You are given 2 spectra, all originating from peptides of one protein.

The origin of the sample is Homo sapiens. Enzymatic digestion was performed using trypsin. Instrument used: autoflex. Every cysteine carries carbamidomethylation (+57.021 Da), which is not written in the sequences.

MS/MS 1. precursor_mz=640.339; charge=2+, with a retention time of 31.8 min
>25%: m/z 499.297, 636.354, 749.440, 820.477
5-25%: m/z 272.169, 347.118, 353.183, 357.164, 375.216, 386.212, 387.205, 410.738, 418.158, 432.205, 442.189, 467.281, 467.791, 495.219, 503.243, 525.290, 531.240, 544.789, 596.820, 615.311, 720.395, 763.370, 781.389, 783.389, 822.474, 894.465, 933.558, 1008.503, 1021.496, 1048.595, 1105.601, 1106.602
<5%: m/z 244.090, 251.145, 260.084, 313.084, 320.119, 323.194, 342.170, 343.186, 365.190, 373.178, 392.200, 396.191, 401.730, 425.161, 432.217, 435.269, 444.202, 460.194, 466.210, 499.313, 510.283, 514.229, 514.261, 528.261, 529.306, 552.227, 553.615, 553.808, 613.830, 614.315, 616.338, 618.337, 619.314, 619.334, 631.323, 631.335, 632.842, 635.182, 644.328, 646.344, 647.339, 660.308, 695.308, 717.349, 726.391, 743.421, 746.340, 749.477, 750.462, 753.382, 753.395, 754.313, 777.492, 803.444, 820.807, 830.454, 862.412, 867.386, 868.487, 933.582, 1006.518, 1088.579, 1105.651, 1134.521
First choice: SSGDIALHINPR - 99%
Peak labels: y2 272.17 | b4 347.12 | HIN internal 365.19 | y6^2 375.22 | y3 386.21 | y7^2 410.74 | a5 432.21 | IALH internal 435.27 | b5-H2O 442.19 | b5 460.19 | y8^2 467.28 | y4 499.30 | a6 503.24 | b6 531.24 | y10-NH3^2 544.79 | y11^2 596.82 | y5-NH3 619.33 | parent-H2O^2 631.34 | y5 636.35 | b7 644.33 | y6 749.44 | a8 753.38 | b8-H2O 763.37 | b8 781.39 | y7-NH3 803.44 | y7 820.48 | b9 894.47 | y8 933.56 | b10 1008.50 | y9 1048.60 | y10-NH3 1088.58 | y10 1105.60

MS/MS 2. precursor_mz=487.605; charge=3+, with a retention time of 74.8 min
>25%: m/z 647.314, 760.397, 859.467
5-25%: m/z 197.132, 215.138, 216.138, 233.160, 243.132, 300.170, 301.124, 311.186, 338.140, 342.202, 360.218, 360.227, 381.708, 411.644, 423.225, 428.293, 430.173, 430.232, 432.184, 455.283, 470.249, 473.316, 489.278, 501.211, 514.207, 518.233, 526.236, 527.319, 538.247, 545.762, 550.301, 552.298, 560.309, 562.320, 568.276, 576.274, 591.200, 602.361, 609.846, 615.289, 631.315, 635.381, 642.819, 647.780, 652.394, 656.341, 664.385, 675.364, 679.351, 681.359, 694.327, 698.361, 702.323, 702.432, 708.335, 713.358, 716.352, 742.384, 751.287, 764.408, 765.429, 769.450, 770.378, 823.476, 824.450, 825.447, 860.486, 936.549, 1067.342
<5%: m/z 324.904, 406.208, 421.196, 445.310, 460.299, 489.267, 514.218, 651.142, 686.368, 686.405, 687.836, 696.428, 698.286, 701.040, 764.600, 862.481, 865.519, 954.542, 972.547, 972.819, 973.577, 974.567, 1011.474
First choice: ELVFIVLAEHYK - 99%
Peak labels: a2 215.14 | b2 243.13 | b3 342.20 | LVF internal 360.23 | EHY internal 430.17 | y7^2 430.23 | b4 489.27 | AEHY internal 501.21 | y9^2 560.31 | y4 576.27 | b5 602.36 | y10^2 609.85 | y5 647.31 | y6-H2O 742.38 | y6 760.40 | y7 859.47 | y8-H2O 954.54 | y8 972.55

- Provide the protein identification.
  Galectin-4 (LGALS4, P56470).

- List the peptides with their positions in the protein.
  ELVFIVLAEHYK (102-113), SSGDIALHINPR (229-240).

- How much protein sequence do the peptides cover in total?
  They cover 24 of 323 residues (7%).